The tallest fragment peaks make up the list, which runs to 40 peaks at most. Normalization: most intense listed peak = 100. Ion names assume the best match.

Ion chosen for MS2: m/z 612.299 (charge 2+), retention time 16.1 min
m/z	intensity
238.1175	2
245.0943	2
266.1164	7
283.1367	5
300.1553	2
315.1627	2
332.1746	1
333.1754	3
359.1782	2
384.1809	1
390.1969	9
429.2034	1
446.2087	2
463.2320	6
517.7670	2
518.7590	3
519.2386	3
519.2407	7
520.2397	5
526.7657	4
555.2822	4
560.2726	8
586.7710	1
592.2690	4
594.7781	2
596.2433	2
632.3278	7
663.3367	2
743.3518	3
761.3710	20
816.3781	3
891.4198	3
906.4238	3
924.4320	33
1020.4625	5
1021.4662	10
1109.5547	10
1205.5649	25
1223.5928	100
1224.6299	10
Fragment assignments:
333.18 → y3
390.20 → y4
519.24 → y5
632.33 → y6
761.37 → y7
924.43 → y8
526.77 → y9^2+
1109.55 → y10
555.28 → y10^2+
463.23 → b4
592.27 → b5
891.42 → b8
446.21 → b8^2+
1020.46 → b9
315.16 → y3-18
743.35 → y7-18
906.42 → y8-18
517.77 → y9-18^2+
283.14 → b3-17
816.38 → b7-18
1223.59 → precursor
300.16 → internal LEG
520.24 → y5 iso1
Best candidate: NGKYELEGEGK, probability 0.99
Intensity explained: 75% | Backbone bonds with an ion: 9 of 10 | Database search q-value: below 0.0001 | From protein: Enolase (eno, B8GW68) | Organism: Caulobacter vibrioides | Precursor neutral mass: 1222.583 Da

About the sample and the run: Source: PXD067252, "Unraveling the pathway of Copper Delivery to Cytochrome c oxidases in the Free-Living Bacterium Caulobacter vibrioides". The sample was sourced from Caulobacter vibrioides NA1000. Sample conditions: strain: NA1000; material: whole cells. The proteins underwent trypsin digestion. The instrument in this experiment was timsTOF Pro.